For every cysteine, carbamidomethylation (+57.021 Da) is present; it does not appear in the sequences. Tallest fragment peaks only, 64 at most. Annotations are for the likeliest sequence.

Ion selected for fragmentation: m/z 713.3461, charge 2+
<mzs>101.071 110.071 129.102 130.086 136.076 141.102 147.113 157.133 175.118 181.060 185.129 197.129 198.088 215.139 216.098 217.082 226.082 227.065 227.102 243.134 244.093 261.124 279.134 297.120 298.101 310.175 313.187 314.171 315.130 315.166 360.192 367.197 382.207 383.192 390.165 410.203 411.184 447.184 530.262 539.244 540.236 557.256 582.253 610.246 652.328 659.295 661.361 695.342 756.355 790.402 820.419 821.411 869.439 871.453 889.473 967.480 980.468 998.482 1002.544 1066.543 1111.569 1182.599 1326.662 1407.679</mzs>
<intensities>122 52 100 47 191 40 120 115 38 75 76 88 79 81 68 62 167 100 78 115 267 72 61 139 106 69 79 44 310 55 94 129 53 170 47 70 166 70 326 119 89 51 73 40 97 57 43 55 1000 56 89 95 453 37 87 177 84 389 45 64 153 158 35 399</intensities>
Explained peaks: 101.071 = a1+ | 129.102 = y1-H2O+ | 130.086 = y1-NH3+ | 136.076 = imm(Y) | 147.113 = y1+ | 157.133 = int AL-CO | 185.129 = int AL | 215.139 = int LE-CO | 216.098 = a2+ | 226.082 = b2-H2O+ | 227.065 = b2-NH3+ | 227.102 = int PE | 243.134 = int LE | 244.093 = b2+ | 297.120 = b3-H2O+ | 298.101 = b3-NH3+ | 310.175 = y2+ | 314.171 = int ALE | 315.130 = b3+ | 367.197 = y3+ | 390.165 = int PEY | 410.203 = b4-H2O+ | 411.184 = b4-NH3+ | 447.184 = int PEYG | 530.262 = y4+ | 539.244 = b5-H2O+ | 557.256 = b5+ | 610.246 = int PEYGY | 652.328 = b6-H2O+ | 756.355 = y6+ | 869.439 = y7+ | 980.468 = y8-H2O+ | 998.482 = y8+ | 1111.569 = y9+ | 1182.599 = y10+
Interpretation: QDALELPEYGYK (99%)
Molecular formula: C65H96N14O22
Calculated monoisotopic mass: 1424.6824 Da
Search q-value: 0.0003
Source protein: Methyltransferase domain-containing protein (NEMVEDRAFT_v1g240279, A7RRY0)
Residues the ladder does not order: Q1-D2, P7-E8

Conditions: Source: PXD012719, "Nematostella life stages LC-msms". Organism(s): Nematostella vectensis. Protease: trypsin. The experiment used Q Exactive as its mass spectrometer. Fragment peaks have been charge-reduced to 1+ wherever their charge could be determined.